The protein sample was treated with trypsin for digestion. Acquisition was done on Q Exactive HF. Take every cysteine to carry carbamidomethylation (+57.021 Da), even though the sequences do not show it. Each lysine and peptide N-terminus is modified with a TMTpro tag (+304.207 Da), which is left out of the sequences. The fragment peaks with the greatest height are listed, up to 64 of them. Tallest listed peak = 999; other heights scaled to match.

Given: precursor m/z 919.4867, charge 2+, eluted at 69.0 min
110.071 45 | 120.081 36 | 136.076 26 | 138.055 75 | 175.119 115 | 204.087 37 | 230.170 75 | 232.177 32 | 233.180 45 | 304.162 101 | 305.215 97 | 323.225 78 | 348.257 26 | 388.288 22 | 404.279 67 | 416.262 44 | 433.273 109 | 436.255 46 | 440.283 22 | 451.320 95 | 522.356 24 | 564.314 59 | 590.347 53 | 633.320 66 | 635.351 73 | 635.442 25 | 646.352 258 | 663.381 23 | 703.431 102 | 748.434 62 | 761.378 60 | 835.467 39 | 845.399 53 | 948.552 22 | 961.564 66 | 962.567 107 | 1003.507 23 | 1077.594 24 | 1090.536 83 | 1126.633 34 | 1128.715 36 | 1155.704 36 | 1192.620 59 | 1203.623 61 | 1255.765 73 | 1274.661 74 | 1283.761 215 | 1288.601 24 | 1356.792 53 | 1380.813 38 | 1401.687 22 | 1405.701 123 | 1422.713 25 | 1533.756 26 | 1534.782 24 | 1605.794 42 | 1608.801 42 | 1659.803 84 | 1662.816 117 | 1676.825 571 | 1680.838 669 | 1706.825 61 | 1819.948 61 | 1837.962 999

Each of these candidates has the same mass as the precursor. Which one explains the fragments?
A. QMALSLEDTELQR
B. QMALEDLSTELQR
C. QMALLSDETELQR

A: QMALSLEDTELQR.

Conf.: 99%
Ions assigned: 1837.962: precursor+ | 646.352: y5+ | 1405.701: y12+ | 175.119: y1+ | 433.273: b1+ | 305.215: cleaved tag | 1090.536: y9+ | 1274.661: y11+ | 635.351: b3+ | 748.434: b4+ | 1203.623: y10+ | 761.378: y6+ | 564.314: b2+ | 1192.620: b8+ | 416.262: y3+ | 835.467: b5+ | 1422.713: b10+ | 1077.594: b7+ | 1003.507: y8+ | 948.552: b6+